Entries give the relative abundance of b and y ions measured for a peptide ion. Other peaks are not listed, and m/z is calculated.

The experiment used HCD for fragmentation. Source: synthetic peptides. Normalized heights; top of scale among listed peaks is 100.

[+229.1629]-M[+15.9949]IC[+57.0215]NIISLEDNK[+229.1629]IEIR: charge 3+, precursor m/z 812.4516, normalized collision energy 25
175.1190 | 26% = y(1) / 288.2030 | 69% = y(2) / 377.2056 | 10% = b(1) / 417.2456 | 6% = y(3)
490.2897 | 4% = b(2) / 501.3189 | 100% = y(6)^2+ / 558.8323 | 17% = y(7)^2+ / 623.3536 | 4% = y(8)^2+
679.8957 | 4% = y(9)^2+ / 723.4117 | 9% = y(10)^2+ / 764.3632 | 7% = b(4) / 779.9537 | 6% = y(11)^2+
836.4958 | 3% = y(12)^2+ / 877.4473 | 10% = b(5) / 893.5172 | 5% = y(13)^2+ / 953.5126 | 7% = b(12)^2+
973.5325 | 11% = y(14)^2+ / 990.5314 | 4% = b(6) / 1010.0546 | 5% = b(13)^2+ / 1030.0746 | 14% = y(15)^2+
1074.5759 | 50% = b(14)^2+ / 1116.6575 | 6% = y(7) / 1131.1179 | 19% = b(15)^2+ / 1245.7001 | 5% = y(8)
1319.6901 | 5% = b(9) / 1434.7170 | 18% = b(10) / 1445.8162 | 4% = y(10)

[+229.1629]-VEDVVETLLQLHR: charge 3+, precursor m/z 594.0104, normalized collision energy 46
175.1190 | 20% = y(1) / 312.1779 | 7% = y(2) / 329.2386 | 8% = b(1) / 425.2619 | 7% = y(3)
458.2812 | 9% = b(2) / 553.3205 | 11% = y(4) / 573.3082 | 100% = b(3) / 666.4045 | 13% = y(5)
672.3766 | 39% = b(4) / 771.4450 | 13% = b(5) / 779.4886 | 5% = y(6) / 880.5363 | 5% = y(7)
900.4876 | 7% = b(6) / 1001.5353 | 2% = b(7) / 1009.5789 | 3% = y(8)

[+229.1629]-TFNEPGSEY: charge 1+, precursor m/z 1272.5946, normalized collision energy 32
331.2179 | 23% = b(1) / 478.2863 | 22% = b(2) / 552.2300 | 19% = y(5) / 592.3292 | 54% = b(3)
721.3718 | 100% = b(4) / 818.4246 | 8% = b(5) / 875.4460 | 9% = b(6) / 962.4781 | 10% = b(7)
1091.5206 | 15% = b(8)